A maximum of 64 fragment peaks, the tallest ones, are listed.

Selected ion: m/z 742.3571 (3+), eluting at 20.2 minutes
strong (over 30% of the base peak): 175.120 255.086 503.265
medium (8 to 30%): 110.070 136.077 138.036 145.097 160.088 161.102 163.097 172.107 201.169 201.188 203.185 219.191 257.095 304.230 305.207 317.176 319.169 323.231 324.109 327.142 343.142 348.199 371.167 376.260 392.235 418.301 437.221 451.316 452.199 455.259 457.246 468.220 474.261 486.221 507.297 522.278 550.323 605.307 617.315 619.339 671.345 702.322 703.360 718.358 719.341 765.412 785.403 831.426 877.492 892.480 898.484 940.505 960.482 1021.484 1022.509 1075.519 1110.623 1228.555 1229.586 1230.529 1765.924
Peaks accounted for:
175.120,y1
319.169,y3
160.088,y3++
503.265,y5
617.315,y6
718.358,y7
831.426,y8
960.482,y9
1075.519,y10
550.323,b4
765.412,b6
1022.509,b8
486.221,y5-NH3
110.070,imm H
Ranked matches:
1. WLHLNTEQQDEITNPSGSR | 99%
PTMs: none | Chemical formula: C94H145N29O34 | Monoisotopic mass: 2224.0509 Da | Measured neutral mass: 2224.049 Da | Residues the ladder does not order: W1-L4, N5-T6, E7-Q8, P15-S16, G17-S18

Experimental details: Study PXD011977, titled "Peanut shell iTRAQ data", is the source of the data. Species sampled: Arachis hypogaea. Conditions of this sample: run type: fraction series; material: shell; extract: high-pH reversed-phase peptide fraction; itraq channels: mixed treatment conditions. Protease for the digest: trypsin. Mass spectrometer used: TripleTOF 5600.